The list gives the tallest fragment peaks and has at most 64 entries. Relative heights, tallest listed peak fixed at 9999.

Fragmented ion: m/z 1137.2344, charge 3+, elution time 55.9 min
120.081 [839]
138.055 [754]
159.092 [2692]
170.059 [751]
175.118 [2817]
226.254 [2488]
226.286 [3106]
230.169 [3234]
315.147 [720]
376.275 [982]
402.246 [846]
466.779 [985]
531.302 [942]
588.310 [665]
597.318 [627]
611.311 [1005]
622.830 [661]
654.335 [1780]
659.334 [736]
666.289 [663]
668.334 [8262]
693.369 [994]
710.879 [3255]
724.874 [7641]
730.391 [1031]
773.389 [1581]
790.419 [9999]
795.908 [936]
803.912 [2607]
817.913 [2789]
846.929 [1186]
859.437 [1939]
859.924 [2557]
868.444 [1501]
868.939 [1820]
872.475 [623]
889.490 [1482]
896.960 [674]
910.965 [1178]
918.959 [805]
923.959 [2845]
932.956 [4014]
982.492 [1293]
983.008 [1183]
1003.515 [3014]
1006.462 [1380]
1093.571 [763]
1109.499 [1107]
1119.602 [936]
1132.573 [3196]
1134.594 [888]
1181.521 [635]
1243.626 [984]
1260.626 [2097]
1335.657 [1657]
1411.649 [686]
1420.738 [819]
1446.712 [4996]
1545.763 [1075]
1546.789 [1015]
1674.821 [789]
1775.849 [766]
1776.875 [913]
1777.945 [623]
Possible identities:
  [TMT6plex]-SEK[TMT6plex]EEC[Carbamidomethyl]NLWTEVWQENVPGSFGGIR [almost certain]
Modifications: a TMT 6/10/11-plex tag on the N-terminus, a TMT 6/10/11-plex tag on K3 and carbamidomethylation on C6
Calculated monoisotopic mass: 3408.6814 Da
Intensity explained: 70%
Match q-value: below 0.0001
Organism: Homo sapiens
Neutral mass: 3408.681 Da
Residues the ladder does not order: S1-E4, G19-F21, G22-I24
Fragment annotation:
* 120.081 = immonium F
* 159.092 = immonium W
* 175.118 = y1
* 230.169 = tag ion
* 315.147 = WQ internal
* 402.246 = y4
* 466.779 = b4²⁺
* 531.302 = b5²⁺
* 611.311 = b6²⁺
* 659.334 = b7-H2O²⁺
* 668.334 = b7²⁺
* 693.369 = y7
* 724.874 = b8²⁺
* 773.389 = y14²⁺
* 790.419 = y8
* 817.913 = b9²⁺
* 859.437 = b10-H2O²⁺
* 859.924 = b10-NH3²⁺
* 868.444 = b10²⁺
* 868.939 = b10²⁺+i
* 872.475 = y9-NH3
* 889.490 = y9
* 923.959 = b11-H2O²⁺
* 932.956 = b11²⁺
* 982.492 = b12²⁺
* 1003.515 = y10
* 1132.573 = y11
* 1243.626 = y12-NH3
* 1260.626 = y12
* 1335.657 = b7
* 1446.712 = y13
* 1545.763 = y14
* 1674.821 = y15
* 1775.849 = y16

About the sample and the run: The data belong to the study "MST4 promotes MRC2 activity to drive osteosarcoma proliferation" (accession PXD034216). The sample under study is from Homo sapiens. Digested with trypsin. Instrument and fragmentation method: Orbitrap Fusion, HCD.